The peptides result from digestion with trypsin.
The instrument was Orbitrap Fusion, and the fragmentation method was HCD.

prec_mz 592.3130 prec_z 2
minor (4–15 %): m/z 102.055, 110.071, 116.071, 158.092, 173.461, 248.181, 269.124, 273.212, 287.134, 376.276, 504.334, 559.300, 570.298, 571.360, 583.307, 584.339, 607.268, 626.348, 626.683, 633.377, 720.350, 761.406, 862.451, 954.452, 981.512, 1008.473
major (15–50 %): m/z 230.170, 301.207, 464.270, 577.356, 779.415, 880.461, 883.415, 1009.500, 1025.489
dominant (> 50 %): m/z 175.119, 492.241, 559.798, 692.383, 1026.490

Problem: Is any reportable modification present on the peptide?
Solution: Yes - a TMT 6/10/11-plex tag on the N-terminus.

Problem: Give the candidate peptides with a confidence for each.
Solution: {"(tmt)-AYLDSTER": "confident"}

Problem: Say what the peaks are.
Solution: 102.055 E immonium; 158.092 y1-17; 175.119 y1; 230.170 tag ion; 273.212 a1; 287.134 y2-17; 301.207 b1; 464.270 b2; 492.241 y4; 577.356 b3; 583.307 precursor-18^2; 607.268 y5; 692.383 b4; 720.350 y6; 761.406 b5-18; 779.415 b5; 862.451 b6-18; 880.461 b6; 883.415 y7; 981.512 a7; 1009.500 b7

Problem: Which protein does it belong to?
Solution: Cullin-5 (CUL5, Q93034), residues 205 to 212.

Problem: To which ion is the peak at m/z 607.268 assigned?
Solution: What appears at m/z 607.268 is y5, namely the last 5 residues (DSTER), charge 1+.

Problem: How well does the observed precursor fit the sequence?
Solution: The calculated m/z is 592.3115, so the error is +2.6 ppm.